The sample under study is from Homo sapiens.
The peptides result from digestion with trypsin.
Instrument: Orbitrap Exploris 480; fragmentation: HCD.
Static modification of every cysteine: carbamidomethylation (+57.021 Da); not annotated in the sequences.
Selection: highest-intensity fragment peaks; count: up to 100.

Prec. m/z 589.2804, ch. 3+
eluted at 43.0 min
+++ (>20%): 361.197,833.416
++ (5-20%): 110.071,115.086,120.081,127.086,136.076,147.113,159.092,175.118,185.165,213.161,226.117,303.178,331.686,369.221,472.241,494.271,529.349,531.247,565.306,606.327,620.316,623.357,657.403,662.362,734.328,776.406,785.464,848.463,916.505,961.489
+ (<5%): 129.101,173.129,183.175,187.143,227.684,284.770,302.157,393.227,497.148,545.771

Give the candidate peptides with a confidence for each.
1. LVTCEMAQGGGPATAFR (confidence 99%)

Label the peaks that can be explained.
y1	175.118
y3	393.227
y4	494.271
y5	565.306
y6	662.362
y6++	331.686
y8	776.406
y9	833.416
y10	961.489
b2	213.161
b6	734.328
y10-H2O++	472.241
a2	185.165
int(GPA)	226.117
imm F	120.081